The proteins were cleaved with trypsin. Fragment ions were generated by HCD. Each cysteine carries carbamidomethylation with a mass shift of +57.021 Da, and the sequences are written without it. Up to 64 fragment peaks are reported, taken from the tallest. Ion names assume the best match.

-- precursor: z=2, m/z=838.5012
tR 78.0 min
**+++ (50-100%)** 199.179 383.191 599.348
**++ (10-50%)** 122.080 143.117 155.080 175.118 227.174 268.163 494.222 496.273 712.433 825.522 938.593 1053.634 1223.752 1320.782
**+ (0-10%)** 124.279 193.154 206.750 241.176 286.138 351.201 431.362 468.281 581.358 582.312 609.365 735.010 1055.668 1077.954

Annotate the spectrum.
y5 599.348
a2 199.179
internal PGLN(deam) 383.191
y7 825.522
b2 227.174
y6 712.433
y8 938.593
y1 175.118
y12 1320.782
y9 1053.634
internal PG 155.080
internal PGLN(deam)I 496.273
y11 1223.752
internal PGL 268.163
internal GLN(deam) 286.138

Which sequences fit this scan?
ILEPGLN(deam)ILIPVLDR (confidence 99%)